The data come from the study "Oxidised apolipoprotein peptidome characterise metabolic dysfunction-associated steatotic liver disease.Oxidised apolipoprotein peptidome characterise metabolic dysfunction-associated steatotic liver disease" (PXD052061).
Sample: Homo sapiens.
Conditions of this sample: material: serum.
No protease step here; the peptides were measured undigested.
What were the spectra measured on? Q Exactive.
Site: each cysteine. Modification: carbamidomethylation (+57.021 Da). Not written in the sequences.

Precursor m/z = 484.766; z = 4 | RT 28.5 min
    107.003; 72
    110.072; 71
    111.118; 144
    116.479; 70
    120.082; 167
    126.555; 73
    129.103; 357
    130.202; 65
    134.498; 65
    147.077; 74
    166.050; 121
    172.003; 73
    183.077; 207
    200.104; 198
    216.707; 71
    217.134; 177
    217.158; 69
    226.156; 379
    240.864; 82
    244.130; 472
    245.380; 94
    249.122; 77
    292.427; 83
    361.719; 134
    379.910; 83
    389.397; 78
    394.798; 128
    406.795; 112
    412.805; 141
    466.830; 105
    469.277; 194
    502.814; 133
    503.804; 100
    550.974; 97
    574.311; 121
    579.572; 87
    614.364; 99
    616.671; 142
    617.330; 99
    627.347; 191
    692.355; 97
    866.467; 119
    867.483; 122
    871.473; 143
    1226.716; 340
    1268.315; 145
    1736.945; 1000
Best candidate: AQSGPVRSGPKPFSAPKPQ
Chance of being right: 0.90
Lower-ranked matches: none
Chemical formula: C86H138N26O25
Calculated mass: 1935.0326 Da
Explained intensity: 36%
Species: Homo sapiens
Precursor neutral mass: 1935.035 Da
Order not fixed by the main ion series: A1-Q2, S3-K11, P12-F13, S14-A15, P16-K17
Peak annotations: 1736.945 y17 | 244.130 y2 | 183.077 b2-NH3 | 200.104 b2 | 469.277 y4 | 627.347 y6 | 120.082 Imm-F | 871.473 y8 | 147.077 y1